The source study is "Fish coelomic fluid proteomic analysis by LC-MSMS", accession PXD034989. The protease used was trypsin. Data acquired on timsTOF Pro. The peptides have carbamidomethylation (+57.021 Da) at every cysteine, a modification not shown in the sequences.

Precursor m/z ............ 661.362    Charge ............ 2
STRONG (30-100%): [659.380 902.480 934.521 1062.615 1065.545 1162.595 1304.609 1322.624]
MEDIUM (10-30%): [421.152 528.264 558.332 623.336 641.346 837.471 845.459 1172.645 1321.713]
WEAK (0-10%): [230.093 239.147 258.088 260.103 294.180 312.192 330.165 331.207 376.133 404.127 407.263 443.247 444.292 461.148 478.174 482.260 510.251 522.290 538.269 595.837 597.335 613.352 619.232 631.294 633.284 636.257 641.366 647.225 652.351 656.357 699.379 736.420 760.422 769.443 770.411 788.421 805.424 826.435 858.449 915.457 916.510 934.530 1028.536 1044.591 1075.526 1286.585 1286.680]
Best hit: MQKPTLTDIFK
P(correct): 0.99
Order not fixed by the main ion series: F10-K11
Peak annotations: 260.103 (b2), 294.180 (y2), 312.192 (int. PTL), 330.165 (int. LTD), 407.263 (y3), 443.247 (int. LTDI), 522.290 (y4), 528.264 (int. PTLTD), 595.837 (y10++), 623.336 (y5), 641.346 (int. PTLTDI), 652.351 (parent-H2O++), 699.379 (b6), 736.420 (y6), 837.471 (y7), 915.457 (b8), 916.510 (y8-H2O), 934.521 (y8), 1028.536 (b9), 1044.591 (y9-H2O), 1062.615 (y9), 1172.645 (y10-H2O), 1321.713 (parent)
Likely co-fragmented peptide: CPYGWTNLGVR, 2+, precursor 661.82. Ions: 258.088 (b2), 331.207 (y3), 421.152 (b3), 444.292 (y4), 478.174 (b4), 558.332 (y5), 659.380 (y6), 845.459 (y7), 902.480 (y8), 1065.545 (y9), 1162.595 (y10)